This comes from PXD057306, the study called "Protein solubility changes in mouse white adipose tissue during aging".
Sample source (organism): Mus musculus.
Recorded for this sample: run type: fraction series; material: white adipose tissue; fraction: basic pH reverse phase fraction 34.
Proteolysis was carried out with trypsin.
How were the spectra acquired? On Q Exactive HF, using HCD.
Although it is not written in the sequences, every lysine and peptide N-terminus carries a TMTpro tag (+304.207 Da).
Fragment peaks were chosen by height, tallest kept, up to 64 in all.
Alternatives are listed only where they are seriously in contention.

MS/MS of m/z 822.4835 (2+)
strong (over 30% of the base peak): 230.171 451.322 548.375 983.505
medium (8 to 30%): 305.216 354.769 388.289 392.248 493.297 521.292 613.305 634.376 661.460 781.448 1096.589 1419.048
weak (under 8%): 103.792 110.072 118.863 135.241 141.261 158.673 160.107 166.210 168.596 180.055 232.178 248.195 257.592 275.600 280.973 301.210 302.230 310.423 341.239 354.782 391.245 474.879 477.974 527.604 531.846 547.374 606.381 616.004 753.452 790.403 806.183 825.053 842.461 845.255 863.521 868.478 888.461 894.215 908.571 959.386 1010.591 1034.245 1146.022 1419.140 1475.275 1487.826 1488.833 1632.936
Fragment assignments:
- cleaved tag, 305.216
- b1, 392.248
- y1, 451.322
- a2, 493.297
- b2, 521.292
- y2, 548.375
- a3, 606.381
- b3, 634.376
- y3, 661.460
- a4, 753.452
- b4, 781.448
- y5, 863.521
- b5, 868.478
- b6, 983.505
- y6, 1010.591
- b7, 1096.589
Possible identities:
1. SELFSDLPK (very strong, 99%)
PTMs: only the fixed ones
Calculated mass: 1642.9427 Da
Precursor mass error: +5.9 ppm
Explained intensity: 58%
Bond coverage: 8 of 8
Species: Mus musculus